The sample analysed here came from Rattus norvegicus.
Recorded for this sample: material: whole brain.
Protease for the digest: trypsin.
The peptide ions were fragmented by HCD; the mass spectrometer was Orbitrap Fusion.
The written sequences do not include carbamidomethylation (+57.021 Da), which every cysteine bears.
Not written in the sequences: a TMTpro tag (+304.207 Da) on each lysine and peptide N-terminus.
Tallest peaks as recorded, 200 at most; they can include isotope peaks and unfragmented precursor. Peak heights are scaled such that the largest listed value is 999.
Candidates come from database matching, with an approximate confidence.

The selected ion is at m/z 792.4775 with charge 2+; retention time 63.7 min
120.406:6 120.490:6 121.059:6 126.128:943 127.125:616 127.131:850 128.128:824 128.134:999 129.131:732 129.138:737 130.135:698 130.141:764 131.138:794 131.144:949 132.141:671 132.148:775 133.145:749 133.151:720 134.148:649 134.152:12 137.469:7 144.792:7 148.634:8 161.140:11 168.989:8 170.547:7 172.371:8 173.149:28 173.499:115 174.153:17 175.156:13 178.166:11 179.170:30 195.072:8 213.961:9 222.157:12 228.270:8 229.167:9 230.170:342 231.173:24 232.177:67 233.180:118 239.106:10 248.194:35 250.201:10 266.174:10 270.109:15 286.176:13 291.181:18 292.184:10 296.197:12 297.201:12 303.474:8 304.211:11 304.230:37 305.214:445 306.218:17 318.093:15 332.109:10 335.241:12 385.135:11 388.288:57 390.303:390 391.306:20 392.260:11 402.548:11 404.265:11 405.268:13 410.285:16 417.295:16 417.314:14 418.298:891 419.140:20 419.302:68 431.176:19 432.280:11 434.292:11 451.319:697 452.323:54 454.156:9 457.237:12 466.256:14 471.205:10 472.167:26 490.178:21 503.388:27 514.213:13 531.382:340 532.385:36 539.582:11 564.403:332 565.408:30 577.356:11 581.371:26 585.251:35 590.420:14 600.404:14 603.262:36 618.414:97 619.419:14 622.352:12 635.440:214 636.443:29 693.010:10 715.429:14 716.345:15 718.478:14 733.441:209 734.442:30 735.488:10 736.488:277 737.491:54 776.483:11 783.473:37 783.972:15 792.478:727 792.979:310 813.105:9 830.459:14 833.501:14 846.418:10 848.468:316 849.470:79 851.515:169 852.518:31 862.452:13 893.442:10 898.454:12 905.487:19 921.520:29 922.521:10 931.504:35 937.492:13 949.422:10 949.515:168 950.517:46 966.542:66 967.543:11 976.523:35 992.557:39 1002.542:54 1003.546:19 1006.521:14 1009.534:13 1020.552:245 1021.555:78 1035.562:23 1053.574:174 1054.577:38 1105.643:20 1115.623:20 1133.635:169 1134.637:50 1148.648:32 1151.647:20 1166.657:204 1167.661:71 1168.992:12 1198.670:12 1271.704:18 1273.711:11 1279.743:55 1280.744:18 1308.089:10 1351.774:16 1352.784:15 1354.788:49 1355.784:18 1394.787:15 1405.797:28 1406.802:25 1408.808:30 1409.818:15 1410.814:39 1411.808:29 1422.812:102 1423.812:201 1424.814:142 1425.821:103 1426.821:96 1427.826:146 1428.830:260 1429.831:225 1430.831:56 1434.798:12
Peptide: ILSDDTALK, probability 0.99
Chemical formula: C58[13C]14H124N12[15N]4O22
Calculated mass: 1582.9427 Da
Precursor error: -1.4 ppm
Source protein: UV excision repair protein RAD23 homolog B (Rad23b, Q4KMA2)
Protein positions: 52-60
Species: Rattus norvegicus
Neutral mass: 1582.940 Da
Ions assigned:
451.319,y1
564.403,y2
635.440,y3
736.488,y4
851.515,y5
966.542,y6
1053.574,y7
1166.657,y8
418.298,b1
531.382,b2
618.414,b3
733.441,b4
848.468,b5
949.515,b6
1020.552,b7
1133.635,b8
434.292,y1-NH3
718.478,y4-H2O
833.501,y5-H2O
1035.562,y7-H2O
1148.648,y8-H2O
600.404,b3-H2O
715.429,b4-H2O
830.459,b5-H2O
931.504,b6-H2O
1002.542,b7-H2O
1115.623,b8-H2O
390.303,a1
503.388,a2
590.420,a3
921.520,a6
992.557,a7
1105.643,a8
783.473,precursor-H2O²⁺
792.478,precursor²⁺
286.176,internal TAL
318.093,internal SDD
332.109,internal DDT
419.140,internal SDDT
431.176,internal LSDD
305.214,whole tag
126.128,reporter ion
127.125,reporter ion
127.131,reporter ion
128.128,reporter ion
128.134,reporter ion
129.131,reporter ion
129.138,reporter ion
130.135,reporter ion
130.141,reporter ion
131.138,reporter ion
131.144,reporter ion
132.141,reporter ion
132.148,reporter ion
133.145,reporter ion
133.151,reporter ion
134.148,reporter ion
134.152,reporter ion
306.218,whole tag isotope
391.306,a1 isotope
419.302,b1 isotope
452.323,y1 isotope
532.385,b2 isotope
565.408,y2 isotope
619.419,b3 isotope
636.443,y3 isotope
734.442,b4 isotope
737.491,y4 isotope
783.972,precursor-H2O²⁺ isotope
792.979,precursor²⁺ isotope
849.470,b5 isotope
852.518,y5 isotope
922.521,a6 isotope
950.517,b6 isotope
967.543,y6 isotope
1003.546,b7-H2O isotope
1021.555,b7 isotope
1054.577,y7 isotope
1134.637,b8 isotope
1167.661,y8 isotope